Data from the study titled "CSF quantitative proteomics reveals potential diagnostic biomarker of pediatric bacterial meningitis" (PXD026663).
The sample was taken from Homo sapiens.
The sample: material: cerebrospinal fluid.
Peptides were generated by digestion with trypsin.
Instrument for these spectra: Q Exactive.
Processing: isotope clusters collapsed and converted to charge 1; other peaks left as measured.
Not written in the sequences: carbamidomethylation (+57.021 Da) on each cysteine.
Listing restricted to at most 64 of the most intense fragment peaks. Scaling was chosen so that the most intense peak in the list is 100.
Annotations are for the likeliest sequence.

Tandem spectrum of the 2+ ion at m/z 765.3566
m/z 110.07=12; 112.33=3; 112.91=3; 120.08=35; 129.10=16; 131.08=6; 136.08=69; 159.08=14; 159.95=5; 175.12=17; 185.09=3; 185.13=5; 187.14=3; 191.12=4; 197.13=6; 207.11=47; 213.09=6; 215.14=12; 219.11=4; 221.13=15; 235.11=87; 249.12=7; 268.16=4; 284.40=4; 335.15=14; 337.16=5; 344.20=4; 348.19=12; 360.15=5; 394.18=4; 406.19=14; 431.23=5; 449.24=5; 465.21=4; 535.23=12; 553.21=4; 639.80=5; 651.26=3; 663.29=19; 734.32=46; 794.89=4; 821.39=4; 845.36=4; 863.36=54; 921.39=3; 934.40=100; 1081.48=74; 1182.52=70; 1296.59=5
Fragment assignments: y1 = 175.12; y2 = 335.15; y3 = 406.19; y4 = 535.23; y5 = 663.29; y6 = 734.32; y7 = 863.36; y8 = 934.40; y9 = 1081.48; y10 = 1182.52; b2 = 235.11; b3 = 348.19; b4 = 449.24; y7-H2O = 845.36; y11-NH3²⁺ = 639.80; b4-H2O = 431.23; a2 = 207.11; internal-AL = 185.13; internal-LT-CO = 187.14; internal-FA-CO = 191.12; internal-LT-H2O = 197.13; internal-LT = 215.14; internal-FA = 219.11; internal-TF-CO = 221.13; internal-TF = 249.12; imm F = 120.08; imm Y = 136.08
Ranked matches:
#1 YALTFAEAQEACR, 99%
Modifications: only the fixed ones
Theoretical neutral mass: 1528.6980 Da
Precursor mass error: +0.4 ppm
Intensity explained: 86%
Backbone bonds with an ion: 11 of 12
Order not shown by the fragments: Y1-A2